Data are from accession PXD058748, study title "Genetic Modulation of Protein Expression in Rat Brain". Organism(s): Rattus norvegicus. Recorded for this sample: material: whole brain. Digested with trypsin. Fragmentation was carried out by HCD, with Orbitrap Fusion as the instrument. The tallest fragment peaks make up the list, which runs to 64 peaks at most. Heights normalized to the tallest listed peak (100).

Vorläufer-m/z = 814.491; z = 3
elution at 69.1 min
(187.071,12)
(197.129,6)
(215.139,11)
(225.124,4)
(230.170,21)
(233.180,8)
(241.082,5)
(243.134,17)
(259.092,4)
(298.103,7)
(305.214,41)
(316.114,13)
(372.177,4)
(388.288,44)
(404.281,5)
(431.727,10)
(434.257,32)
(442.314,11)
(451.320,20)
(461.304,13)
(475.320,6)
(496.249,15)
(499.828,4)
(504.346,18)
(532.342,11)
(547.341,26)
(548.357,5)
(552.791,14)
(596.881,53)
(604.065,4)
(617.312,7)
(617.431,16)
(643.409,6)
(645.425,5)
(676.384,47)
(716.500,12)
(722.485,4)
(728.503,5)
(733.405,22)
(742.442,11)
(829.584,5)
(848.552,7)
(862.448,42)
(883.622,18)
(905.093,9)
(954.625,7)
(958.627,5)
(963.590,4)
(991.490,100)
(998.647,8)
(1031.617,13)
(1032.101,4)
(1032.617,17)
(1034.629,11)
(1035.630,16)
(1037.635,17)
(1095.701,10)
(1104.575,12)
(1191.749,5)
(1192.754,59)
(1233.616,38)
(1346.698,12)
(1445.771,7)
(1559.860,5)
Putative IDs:
1. (tmtpro)-ELEANVLTTAPDK(tmtpro)K(tmtpro) [0.90]
Monoisotopic mass: 2440.4359 Da
Assigned peaks: whole tag at 305.214, b1 at 434.257, y2^2+ at 442.314, y1 at 451.320, y3^2+ at 499.828, b2 at 547.341, y4^2+ at 548.357, b3 at 676.384, y2 at 883.622, y3 at 998.647, y4 at 1095.701